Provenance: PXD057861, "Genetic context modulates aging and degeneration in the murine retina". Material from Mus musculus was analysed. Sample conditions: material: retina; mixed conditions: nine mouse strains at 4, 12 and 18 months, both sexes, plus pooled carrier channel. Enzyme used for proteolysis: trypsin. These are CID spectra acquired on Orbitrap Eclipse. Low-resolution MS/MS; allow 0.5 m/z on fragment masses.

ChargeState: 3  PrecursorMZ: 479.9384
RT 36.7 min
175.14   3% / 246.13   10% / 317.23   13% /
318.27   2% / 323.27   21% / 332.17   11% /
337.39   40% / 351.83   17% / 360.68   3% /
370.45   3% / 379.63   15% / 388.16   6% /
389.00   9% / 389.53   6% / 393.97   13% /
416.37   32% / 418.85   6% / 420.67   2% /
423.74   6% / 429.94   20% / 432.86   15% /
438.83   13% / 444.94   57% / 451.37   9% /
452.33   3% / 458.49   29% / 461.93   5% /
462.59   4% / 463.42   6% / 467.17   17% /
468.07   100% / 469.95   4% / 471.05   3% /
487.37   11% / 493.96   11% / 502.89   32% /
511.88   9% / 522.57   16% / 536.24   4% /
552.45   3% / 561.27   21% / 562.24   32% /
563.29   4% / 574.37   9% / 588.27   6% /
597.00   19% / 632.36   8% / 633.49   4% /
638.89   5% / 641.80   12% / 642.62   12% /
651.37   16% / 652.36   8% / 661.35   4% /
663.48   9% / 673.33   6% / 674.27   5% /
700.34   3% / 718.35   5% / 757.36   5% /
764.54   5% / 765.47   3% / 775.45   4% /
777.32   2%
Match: [TMTpro]-TGVTGGSSAVAAR
How sure: confident, 99%
Lower-ranked matches: none in contention
Monoisotopic mass: 1436.7908 Da; Share of listed intensity explained: 34%; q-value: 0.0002; From protein: Regulator of G-protein signaling 9-binding protein (Rgs9bp, Q148R9); Neutral mass: 1436.793 Da; Order taken from the database: T1-G2
Labelled peaks: 175.14 is y_1 | 246.13 is y_2 | 317.23 is y_3 | 416.37 is y_4 | 487.37 is y_5 | 574.37 is y_6 | 661.35 is y_7 | 718.35 is y_8 | 775.45 is y_9 | 438.83 is y_10^2 | 463.42 is b_2 | 562.24 is b_3 | 663.48 is b_4 | 432.86 is b_7^2 | 511.88 is b_9^2 | 561.27 is b_10^2 | 597.00 is b_11^2 | 429.94 is y_10-18^2 | 502.89 is b_9-18^2 | 563.29 is b_3 iso1